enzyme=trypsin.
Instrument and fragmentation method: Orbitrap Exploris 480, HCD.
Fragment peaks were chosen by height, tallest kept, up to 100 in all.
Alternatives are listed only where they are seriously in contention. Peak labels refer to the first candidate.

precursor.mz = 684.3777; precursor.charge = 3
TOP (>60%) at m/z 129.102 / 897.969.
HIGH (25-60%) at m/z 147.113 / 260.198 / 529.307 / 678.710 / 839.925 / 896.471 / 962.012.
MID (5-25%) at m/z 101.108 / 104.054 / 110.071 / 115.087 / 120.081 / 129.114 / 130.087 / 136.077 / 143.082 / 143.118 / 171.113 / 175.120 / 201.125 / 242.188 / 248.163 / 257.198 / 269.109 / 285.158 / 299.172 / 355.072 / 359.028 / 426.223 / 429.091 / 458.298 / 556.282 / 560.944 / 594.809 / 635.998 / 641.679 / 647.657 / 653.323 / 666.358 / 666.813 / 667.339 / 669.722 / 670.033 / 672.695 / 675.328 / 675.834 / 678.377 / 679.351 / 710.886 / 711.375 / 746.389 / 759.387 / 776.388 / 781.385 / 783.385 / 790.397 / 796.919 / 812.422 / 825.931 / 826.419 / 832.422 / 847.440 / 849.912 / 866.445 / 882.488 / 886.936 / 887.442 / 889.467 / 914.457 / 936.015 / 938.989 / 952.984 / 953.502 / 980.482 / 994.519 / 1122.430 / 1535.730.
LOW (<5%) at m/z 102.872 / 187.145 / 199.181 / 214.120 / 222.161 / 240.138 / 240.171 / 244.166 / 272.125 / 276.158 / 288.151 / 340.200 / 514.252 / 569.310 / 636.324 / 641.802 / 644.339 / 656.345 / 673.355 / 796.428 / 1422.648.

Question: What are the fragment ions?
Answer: 147.113 [y1]; 260.198 [y2]; 187.145 [y3^2+]; 529.307 [y10^2+]; 710.886 [y13^2+]; 746.389 [y14^2+]; 796.919 [y15^2+]; 847.440 [y16^2+]; 897.969 [y17^2+]; 962.012 [y18^2+]; 641.679 [y18^3+]; 257.198 [b2]; 129.102 [b2^2+]; 994.519 [b9]; 783.385 [b15^2+]; 839.925 [b16^2+]; 896.471 [b17^2+]; 130.087 [y1-NH3]; 242.188 [y2-H2O]; 889.467 [y17-NH3^2+]; 953.502 [y18-NH3^2+]; 240.171 [b2-NH3]; 171.113 [b3-NH3^2+]; 653.323 [b12-NH3^2+]; 101.108 [a1]; 678.377 [p-H2O^3+]; 678.710 [p-NH3^3+]; 120.081 [immonium F]; 129.114 [immonium R]

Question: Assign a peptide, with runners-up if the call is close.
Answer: KKTTTAFTDGDRGGELILK
Estimated confidence: 0.99
Runners-up: none close